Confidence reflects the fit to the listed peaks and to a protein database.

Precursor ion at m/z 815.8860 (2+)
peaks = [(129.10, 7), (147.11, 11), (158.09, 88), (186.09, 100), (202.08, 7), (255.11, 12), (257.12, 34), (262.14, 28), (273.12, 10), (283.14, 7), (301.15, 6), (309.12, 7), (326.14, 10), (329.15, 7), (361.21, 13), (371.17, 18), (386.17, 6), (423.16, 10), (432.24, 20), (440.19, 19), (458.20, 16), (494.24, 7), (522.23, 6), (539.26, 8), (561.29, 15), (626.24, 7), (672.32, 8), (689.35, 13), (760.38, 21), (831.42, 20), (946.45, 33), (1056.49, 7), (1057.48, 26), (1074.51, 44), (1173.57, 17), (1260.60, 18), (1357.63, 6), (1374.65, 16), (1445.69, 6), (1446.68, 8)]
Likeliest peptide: (cam)-GAANSVQDAAQEAVDK (likely, 70%)
Neutral mass: 1629.757 Da
What each peak is: 186.09 (b2), 158.09 (a2), 1074.51 (y10), 257.12 (b3), 946.45 (y9), 262.14 (y2), 1057.48 (y10-NH3), 760.38 (y7), 432.24 (y4), 831.42 (y8), 440.19 (b5-H2O), 1260.60 (y12), 371.17 (b4), 1173.57 (y11), 1374.65 (y13), 458.20 (b5), 561.29 (y5), 361.21 (y3), 689.35 (y6), 255.11 (internal ANS-H2O), 147.11 (y1), 273.12 (internal ANS), 1446.68 (y14 M+1), 672.32 (y6-NH3), 539.26 (b6-H2O), 129.10 (y1-H2O), 329.15 (internal AQE), 1056.49 (y10-H2O), 202.08 (internal NS), 283.14 (internal NSV-H2O), 1357.63 (y13-NH3), 1445.69 (y14), 301.15 (internal NSV), 386.17 (internal QDAA)

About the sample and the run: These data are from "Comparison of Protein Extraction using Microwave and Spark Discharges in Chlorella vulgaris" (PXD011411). Sample: Chlorella vulgaris. Sample details: material: whole cells; treatment: spark discharge; extract: pellet; time: directly processed. Protein digestion was performed with trypsin. Mass spectrometer: Q Exactive. Fragmentation method: HCD.